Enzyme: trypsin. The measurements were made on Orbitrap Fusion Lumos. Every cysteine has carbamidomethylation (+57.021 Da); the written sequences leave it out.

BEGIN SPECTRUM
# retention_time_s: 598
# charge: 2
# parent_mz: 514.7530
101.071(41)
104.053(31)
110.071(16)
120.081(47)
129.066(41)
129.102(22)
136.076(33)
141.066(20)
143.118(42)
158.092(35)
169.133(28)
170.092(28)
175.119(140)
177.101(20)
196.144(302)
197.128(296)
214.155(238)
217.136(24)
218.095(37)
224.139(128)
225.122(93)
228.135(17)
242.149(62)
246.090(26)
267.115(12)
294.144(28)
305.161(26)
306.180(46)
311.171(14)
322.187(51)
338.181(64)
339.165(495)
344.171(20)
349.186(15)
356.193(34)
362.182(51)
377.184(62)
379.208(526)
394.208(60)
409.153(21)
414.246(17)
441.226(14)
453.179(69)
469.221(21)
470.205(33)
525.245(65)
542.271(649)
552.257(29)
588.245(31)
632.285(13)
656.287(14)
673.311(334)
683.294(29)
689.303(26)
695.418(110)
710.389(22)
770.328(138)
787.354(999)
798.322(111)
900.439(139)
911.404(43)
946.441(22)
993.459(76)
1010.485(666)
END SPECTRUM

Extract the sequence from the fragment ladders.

Taking the precursor at m/z 514.7530 with its charge of 2+, we get a neutral mass of 1027.491 Da.

Stepping through the y ions from the C-terminus, beginning from water plus a proton (19.018):
y1 175.119: +156.101 = R
y2 322.187: +147.068 = F
y3 379.208: +57.021 = G
y4 542.271: +163.063 = Y
y5 673.311: +131.040 = M
y6 787.354: +114.043 = N
y7 900.439: +113.085 = L/I
Difference between MH+ and the last y ion: 128.06 = Q

b series (read from the N-terminus; start 1.007, a proton):
b2 242.149: +241.142 = a gap that could be L/I + Q
b3 356.193: +114.044 = N

Match = QLNMYGFR, mass (calc.) = 1027.491 Da. Caveat: nothing in these steps tells L from I.

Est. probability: 99%
Interpreted peaks: [(101.07, "a1"), (104.05, "immonium M"), (120.08, "immonium F"), (136.08, "immonium Y"), (158.09, "y1-NH3"), (175.12, "y1"), (214.16, "a2"), (218.10, "internal NM-CO"), (224.14, "b2-H2O"), (225.12, "b2-NH3"), (228.14, "internal LN"), (242.15, "b2"), (246.09, "internal NM"), (305.16, "y2-NH3"), (322.19, "y2"), (338.18, "b3-H2O"), (339.17, "b3-NH3"), (356.19, "b3"), (362.18, "y3-NH3"), (379.21, "y3"), (409.15, "internal NMY"), (469.22, "b4-H2O"), (470.21, "b4-NH3"), (525.25, "y4-NH3"), (542.27, "y4"), (632.29, "b5-H2O"), (656.29, "y5-NH3"), (673.31, "y5"), (689.30, "b6-H2O"), (770.33, "y6-NH3"), (787.35, "y6"), (900.44, "y7")]